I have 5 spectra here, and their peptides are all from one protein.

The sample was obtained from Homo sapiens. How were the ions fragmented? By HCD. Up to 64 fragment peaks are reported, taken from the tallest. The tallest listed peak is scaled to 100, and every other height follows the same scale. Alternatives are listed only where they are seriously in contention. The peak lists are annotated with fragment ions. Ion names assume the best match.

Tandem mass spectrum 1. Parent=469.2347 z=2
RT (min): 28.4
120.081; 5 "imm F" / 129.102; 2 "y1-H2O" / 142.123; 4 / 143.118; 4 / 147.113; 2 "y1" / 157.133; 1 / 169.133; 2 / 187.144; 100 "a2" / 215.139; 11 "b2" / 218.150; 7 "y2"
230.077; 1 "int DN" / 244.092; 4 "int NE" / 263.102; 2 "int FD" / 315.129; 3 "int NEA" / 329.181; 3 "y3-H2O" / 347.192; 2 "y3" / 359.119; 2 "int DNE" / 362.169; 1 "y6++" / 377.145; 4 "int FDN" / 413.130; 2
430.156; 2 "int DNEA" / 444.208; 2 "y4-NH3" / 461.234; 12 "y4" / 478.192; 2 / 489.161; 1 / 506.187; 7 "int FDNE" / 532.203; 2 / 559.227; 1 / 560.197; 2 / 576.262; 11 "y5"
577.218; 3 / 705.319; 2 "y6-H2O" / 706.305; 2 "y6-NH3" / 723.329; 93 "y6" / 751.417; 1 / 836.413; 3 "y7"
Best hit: TIFDNEAK, probability 0.99

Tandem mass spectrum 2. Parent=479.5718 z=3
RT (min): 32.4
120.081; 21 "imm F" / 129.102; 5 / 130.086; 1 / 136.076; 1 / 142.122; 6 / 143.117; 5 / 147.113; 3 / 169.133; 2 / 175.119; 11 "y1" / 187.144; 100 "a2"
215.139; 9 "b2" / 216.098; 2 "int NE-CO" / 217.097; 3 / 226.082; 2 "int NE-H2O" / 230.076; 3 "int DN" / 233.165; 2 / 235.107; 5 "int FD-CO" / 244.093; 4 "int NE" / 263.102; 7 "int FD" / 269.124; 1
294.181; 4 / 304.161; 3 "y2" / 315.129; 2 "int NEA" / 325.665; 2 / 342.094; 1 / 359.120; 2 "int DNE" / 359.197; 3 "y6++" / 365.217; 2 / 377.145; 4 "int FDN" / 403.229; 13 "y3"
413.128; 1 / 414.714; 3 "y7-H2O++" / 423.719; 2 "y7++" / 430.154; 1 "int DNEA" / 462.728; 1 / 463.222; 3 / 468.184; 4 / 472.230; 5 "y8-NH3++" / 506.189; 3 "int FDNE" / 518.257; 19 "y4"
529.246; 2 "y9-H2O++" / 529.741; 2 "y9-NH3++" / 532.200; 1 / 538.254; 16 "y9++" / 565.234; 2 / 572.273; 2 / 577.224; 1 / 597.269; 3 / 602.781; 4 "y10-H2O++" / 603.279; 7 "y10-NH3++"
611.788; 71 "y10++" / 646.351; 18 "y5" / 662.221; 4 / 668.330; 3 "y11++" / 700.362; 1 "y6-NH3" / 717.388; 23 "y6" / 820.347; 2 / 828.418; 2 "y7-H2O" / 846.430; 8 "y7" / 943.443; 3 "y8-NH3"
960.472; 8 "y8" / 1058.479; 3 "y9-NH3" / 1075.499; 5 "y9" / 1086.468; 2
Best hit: TIFDNEAKDVER, probability 0.99

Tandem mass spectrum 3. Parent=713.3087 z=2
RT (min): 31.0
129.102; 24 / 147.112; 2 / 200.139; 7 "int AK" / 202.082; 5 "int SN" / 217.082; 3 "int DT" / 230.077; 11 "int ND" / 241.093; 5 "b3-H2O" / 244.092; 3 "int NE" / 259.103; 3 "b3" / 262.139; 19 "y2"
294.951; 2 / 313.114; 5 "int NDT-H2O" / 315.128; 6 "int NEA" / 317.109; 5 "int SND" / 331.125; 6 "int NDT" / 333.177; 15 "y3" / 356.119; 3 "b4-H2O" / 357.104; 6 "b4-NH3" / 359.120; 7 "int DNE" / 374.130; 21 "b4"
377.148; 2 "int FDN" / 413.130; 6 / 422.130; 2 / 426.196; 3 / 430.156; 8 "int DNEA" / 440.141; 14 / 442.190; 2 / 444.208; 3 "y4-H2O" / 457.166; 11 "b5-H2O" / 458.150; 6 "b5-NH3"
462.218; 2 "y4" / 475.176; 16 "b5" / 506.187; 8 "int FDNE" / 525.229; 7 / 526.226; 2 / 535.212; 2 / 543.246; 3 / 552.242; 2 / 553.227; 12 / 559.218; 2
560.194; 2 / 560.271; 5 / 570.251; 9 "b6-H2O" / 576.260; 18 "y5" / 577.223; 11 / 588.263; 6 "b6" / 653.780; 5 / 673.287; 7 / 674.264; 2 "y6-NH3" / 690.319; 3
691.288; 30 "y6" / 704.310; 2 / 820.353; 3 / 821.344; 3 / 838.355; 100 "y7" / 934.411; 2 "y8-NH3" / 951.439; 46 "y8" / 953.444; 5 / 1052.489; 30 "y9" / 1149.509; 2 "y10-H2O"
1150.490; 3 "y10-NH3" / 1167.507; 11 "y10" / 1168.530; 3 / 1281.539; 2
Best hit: GSNDTIFDNEAKD, probability 0.99

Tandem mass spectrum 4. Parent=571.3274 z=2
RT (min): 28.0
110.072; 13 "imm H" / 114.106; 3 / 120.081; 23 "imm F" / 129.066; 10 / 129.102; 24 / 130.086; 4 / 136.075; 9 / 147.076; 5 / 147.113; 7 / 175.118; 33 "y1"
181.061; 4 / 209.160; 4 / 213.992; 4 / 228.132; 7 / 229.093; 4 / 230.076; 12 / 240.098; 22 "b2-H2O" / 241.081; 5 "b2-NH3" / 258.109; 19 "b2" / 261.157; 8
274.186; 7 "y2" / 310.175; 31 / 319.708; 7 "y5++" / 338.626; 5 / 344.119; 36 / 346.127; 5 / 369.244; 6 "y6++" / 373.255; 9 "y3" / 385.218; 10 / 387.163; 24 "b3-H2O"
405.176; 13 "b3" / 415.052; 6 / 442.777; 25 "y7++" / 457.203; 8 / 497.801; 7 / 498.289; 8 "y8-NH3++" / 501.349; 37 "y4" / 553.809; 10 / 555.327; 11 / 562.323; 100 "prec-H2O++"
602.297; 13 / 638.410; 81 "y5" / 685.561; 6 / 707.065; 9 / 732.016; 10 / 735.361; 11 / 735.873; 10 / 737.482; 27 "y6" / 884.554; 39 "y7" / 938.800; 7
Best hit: EQFVHKVVR, probability 0.99

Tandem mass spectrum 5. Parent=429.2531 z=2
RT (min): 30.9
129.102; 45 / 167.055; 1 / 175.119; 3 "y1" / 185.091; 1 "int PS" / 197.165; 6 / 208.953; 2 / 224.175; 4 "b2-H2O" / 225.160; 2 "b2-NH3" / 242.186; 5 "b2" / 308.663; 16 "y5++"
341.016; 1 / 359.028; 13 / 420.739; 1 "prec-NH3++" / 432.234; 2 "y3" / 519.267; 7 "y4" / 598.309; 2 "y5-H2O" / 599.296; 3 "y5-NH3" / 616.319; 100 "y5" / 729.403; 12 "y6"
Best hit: KLPSWAR, probability 0.99

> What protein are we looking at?
Cytoplasmic phosphatidylinositol transfer protein 1 (PITPNC1, Q9UKF7).

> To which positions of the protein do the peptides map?
KLPSWAR (67-73), GSNDTIFDNEAKD (118-130), TIFDNEAK (122-129), TIFDNEAKDVER (122-133), EQFVHKVVR (201-209).

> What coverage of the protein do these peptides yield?
10% coverage, from 32 of 332 residues.